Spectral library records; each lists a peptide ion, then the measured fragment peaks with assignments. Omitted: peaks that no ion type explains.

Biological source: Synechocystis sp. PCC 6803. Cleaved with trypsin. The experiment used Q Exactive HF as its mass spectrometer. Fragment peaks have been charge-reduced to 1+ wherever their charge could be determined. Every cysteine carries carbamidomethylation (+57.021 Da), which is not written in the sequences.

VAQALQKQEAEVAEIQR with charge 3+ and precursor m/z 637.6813
101.071 43 Q immonium
102.055 12 E immonium
143.118 32 a2
171.113 38 b2
175.119 15 y1
183.076 5 int. EA-H2O
200.103 15 int. AQ
201.086 11 int. EA
242.150 8 int. LQ
257.160 8 int. QK
286.149 8 y2-NH3
299.171 21 b3
303.177 9 y2
313.186 6 int. QAL
370.208 11 b4
416.261 21 y3
449.240 5 y8-H2O(2+)
483.292 6 b5
545.303 33 y4
611.350 6 b6
616.340 100 y5
650.844 5 y11(2+)
698.382 6 y6-NH3
715.409 52 y6
844.451 36 y7
898.466 7 y8-NH3
915.488 28 y8
1044.528 21 y9
1172.589 18 y10
1196.624 11 b11
1300.685 7 y11
1410.731 9 y12-H2O
1541.828 6 y13
Assignment confidence: high

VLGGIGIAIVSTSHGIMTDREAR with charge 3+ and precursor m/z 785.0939
143.118 6 int. LG-CO
171.113 6 int. LG
175.119 7 y1
185.165 91 a2
213.160 31 b2
228.134 12 int. LGG
242.150 3 int. GIA
246.156 16 y2
270.181 6 b3
285.155 6 int. GGIG
299.207 10 a4
327.202 38 b4
341.218 8 int. LGGI
355.233 3 int. IGIA
412.290 19 a5
440.284 7 b5
469.313 10 a6
497.308 9 b6
531.300 17 y4
863.935 4 y16-NH3(2+)
948.990 4 y18-NH3(2+)
1042.548 8 y20(2+)
1460.688 10 y13
1559.757 18 y14
1672.840 34 y15
1743.878 69 y16
1856.960 14 y17
1913.984 100 y18
2027.064 11 y19
2141.113 89 y21
Assignment confidence: high

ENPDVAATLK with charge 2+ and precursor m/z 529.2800
102.055 12 a1
129.102 38 y1-H2O
130.086 20 y1-NH3
147.113 33 y1
226.082 37 b2-H2O
227.066 9 b2-NH3
244.093 8 b2
260.197 15 y2
361.245 6 y3
432.282 6 y4
503.317 18 y5
602.388 12 y6
717.413 15 y7
814.465 100 y8
Assignment confidence: high

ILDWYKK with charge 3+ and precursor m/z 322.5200
129.102 77 y1-H2O
130.086 12 y1-NH3
136.076 13 Y immonium
147.113 25 y1
159.091 31 W immonium
199.180 19 a2
275.207 33 y2
370.192 8 y5(2+)
426.733 12 y6(2+)
438.270 40 y3
624.350 75 y4
739.376 100 y5
Assignment confidence: high